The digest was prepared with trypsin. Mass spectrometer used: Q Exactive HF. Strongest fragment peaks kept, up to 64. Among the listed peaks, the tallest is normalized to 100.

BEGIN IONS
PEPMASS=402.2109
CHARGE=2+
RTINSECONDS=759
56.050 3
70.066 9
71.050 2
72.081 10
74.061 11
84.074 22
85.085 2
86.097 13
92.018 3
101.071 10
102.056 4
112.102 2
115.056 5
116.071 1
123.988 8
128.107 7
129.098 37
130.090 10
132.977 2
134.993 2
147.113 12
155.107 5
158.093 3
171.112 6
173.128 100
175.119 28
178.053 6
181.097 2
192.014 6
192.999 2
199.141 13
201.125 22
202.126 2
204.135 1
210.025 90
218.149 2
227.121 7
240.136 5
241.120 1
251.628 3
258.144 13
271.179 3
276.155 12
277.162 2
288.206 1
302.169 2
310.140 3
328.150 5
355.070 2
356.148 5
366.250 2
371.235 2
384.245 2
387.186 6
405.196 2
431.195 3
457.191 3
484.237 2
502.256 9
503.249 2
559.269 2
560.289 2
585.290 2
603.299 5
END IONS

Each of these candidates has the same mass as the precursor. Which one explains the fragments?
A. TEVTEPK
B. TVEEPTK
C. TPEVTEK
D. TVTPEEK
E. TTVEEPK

Answer: D
Tally of matched b and y ions: 1 for A, 3 for B, 3 for C, 8 for D and 4 for E.

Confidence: very high
Identified fragments: imm(P) = 70.066, imm(V) = 72.081, a1 = 74.061, imm(E) = 102.056, y1 = 147.113, a2 = 173.128, b2 = 201.125, y4++ = 251.628, y2-H2O = 258.144, y2 = 276.155, b3 = 302.169, TPE-H2O internal = 310.140, TPE internal = 328.150, PEE internal = 356.148, y3-H2O = 387.186, y3 = 405.196, TPEE internal = 457.191, y4-H2O = 484.237, y4 = 502.256, y5-H2O = 585.290, y5 = 603.299